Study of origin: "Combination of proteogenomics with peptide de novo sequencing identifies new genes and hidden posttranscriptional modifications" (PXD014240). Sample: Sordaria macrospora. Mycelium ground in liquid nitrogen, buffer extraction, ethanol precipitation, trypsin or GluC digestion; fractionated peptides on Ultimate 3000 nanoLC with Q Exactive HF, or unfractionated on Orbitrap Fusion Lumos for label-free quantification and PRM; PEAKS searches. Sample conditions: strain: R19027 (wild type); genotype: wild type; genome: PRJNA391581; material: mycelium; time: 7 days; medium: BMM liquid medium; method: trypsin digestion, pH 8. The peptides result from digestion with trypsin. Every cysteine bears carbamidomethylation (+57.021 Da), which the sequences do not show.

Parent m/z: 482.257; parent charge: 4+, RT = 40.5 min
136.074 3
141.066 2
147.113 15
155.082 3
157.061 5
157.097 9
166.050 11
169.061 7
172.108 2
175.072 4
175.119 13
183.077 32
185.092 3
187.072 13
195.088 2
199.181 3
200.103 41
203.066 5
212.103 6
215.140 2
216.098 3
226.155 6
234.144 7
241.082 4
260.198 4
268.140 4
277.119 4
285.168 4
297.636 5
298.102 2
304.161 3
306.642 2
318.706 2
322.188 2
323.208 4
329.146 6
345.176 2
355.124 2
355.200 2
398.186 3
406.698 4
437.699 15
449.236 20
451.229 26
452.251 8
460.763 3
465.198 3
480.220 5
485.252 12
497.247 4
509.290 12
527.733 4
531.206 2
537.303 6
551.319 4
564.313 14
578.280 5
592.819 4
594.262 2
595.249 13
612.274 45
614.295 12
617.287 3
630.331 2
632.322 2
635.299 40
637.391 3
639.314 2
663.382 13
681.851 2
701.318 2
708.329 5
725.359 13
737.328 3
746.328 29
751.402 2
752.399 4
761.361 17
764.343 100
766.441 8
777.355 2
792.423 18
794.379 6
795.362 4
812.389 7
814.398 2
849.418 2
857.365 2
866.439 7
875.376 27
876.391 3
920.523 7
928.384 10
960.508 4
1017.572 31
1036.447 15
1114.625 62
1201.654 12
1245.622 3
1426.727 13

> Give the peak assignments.
1114.63: y(9), 612.27: b(5), 1017.57: y(8), 451.23: y(3), 792.42: y(6), 564.31: y(4), 725.36: b(6), 663.38: y(5), 595.25: b(5)-NH3, 175.12: y(1), 509.29: y(8)++, 1201.65: y(10), 452.25: y(7)-NH3++, 920.52: y(7), 812.39: b(7), 794.38: b(7)-H2O, 480.22: b(4)-NH3, 708.33: b(6)-NH3, 297.64: b(5)-H2O++, 323.21: internal PPK, 497.25: b(4), 551.32: internal PPKEV, 795.36: b(7)-NH3, 268.14: b(2)-NH3, 592.82: y(10)-NH3++, 285.17: b(2), 406.70: b(7)++, 304.16: y(2), 398.19: b(7)-NH3++, 1245.62: b(11)-H2O, 460.76: y(7)++, 306.64: b(5)++, 632.32: b(11)++, 681.85: b(12)++, 355.20: internal PKE, 594.26: b(5)-H2O

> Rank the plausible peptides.
QRPDDLSPPKEVIFER
Estimated probability: 0.99
Also possible: nothing close